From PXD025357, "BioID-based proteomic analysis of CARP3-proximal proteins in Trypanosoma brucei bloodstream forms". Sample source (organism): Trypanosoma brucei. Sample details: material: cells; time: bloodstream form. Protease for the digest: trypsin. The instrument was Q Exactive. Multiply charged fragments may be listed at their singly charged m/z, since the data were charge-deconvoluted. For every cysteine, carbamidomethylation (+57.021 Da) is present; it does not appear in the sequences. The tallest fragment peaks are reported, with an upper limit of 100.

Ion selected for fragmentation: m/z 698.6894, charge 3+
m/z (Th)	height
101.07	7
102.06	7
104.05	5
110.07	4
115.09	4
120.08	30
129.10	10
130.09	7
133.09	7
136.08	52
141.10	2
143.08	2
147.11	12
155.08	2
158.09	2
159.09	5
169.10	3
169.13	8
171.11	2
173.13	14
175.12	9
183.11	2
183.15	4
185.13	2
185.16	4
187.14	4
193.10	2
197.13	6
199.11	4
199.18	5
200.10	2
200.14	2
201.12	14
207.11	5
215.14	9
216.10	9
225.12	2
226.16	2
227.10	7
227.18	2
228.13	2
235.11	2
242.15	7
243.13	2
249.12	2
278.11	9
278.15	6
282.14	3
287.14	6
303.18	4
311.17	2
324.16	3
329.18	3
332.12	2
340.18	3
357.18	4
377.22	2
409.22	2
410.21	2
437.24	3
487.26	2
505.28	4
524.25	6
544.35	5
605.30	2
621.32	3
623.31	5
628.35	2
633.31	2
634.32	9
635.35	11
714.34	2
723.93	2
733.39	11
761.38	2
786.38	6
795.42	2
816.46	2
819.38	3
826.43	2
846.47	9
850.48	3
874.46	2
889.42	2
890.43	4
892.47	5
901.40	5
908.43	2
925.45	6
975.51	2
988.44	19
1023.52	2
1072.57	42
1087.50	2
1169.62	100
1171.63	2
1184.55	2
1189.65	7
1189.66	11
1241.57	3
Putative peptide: GGYFTLTNAPPELVEQVMK (prob. 99%)
PTMs: none
Formula: C95H148N22O29S
Precursor mass error: -1.9 ppm
Bonds covered: 11 of 18
Measured neutral mass: 2093.046 Da
Order taken from the database: G1-Y3, F4-A9
Fragment ions: Imm-Q at 101.07, Imm-E at 102.06, Imm-M at 104.05, Imm-F at 120.08, y1-H2O at 129.10, y1-NH3 at 130.09, Imm-Y at 136.08, int(AP-CO) at 141.10, y1 at 147.11, int(AP) at 169.10, int(TL-CO) at 187.14, int(TL-H2O) at 197.13, int(PE-CO) at 199.11, int(QV-CO) at 200.14, int(TL) at 215.14, int(TN) at 216.10, int(EL-H2O) at 225.12, int(PE) at 227.10, int(QV) at 228.13, int(EL) at 243.13, int(FT) at 249.12, b3 at 278.11, y2 at 278.15, int(TNA) at 287.14, int(LTN-H2O) at 311.17, int(PPE) at 324.16, int(LTN) at 329.18, int(VEQ) at 357.18, y3 at 377.22, int(PPEL) at 437.24, y4 at 505.28, y5 at 634.32, y6 at 733.39, y15-H2O++ at 826.43, y7 at 846.47, b9-NH3 at 908.43, b9 at 925.45, y8 at 975.51, y9 at 1072.57, y10 at 1169.62